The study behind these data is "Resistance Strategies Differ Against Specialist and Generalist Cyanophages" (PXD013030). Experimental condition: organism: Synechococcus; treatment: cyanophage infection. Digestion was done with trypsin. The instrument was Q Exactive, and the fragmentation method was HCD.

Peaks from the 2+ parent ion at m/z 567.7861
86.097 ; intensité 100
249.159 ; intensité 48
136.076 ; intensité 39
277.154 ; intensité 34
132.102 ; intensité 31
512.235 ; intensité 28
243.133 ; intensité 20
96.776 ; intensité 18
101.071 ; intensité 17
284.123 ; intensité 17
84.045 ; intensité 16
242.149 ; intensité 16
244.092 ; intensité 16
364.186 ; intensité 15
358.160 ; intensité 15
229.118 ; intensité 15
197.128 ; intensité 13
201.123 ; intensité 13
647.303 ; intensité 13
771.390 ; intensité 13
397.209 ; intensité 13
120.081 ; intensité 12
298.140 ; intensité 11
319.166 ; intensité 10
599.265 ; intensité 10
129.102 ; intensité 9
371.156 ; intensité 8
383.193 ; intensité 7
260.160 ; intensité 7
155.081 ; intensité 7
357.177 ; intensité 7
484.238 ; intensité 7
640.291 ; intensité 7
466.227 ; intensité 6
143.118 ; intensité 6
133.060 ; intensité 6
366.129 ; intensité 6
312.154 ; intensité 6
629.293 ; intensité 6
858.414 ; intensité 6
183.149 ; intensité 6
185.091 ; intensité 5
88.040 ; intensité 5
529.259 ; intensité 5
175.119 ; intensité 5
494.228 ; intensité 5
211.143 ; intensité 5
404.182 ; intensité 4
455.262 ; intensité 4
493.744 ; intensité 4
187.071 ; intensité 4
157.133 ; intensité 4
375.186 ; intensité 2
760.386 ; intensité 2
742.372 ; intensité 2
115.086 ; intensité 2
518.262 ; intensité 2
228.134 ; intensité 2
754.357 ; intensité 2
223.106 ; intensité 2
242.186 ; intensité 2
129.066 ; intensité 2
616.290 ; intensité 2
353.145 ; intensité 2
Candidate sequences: {"YLSPGELDQI": 0.99}
PTMs: none
Molecular formula: C51H79N11O18
Calculated monoisotopic mass: 1133.5605 Da
Explained intensity: 75%
Backbone bonds with an ion: 7 of 9
Measured neutral mass: 1133.558 Da
Cleavage: one end was not made by the enzyme
Annotated peaks: 132.10: y1, 260.16: y2, 375.19: y3, 771.39: y7, 858.41: y8, 277.15: b2, 364.19: b3, 518.26: b5, 647.30: b6, 760.39: b7, 242.15: y2-18, 243.13: y2-17, 357.18: y3-18, 358.16: y3-17, 754.36: y7-17, 629.29: b6-18, 742.37: b7-18, 249.16: a2, 155.08: internal PG, 185.09: internal SP, 187.07: internal GE, 201.12: internal LS, 229.12: internal LD, 244.09: internal DQ, 284.12: internal PGE, 371.16: internal SPGE, 397.21: internal PGEL, 512.24: internal PGELD, 640.29: internal PGELDQ, 84.05: Imm-E-18, 86.10: Imm-L/I, 88.04: Imm-D, 101.07: Imm-Q, 136.08: Imm-Y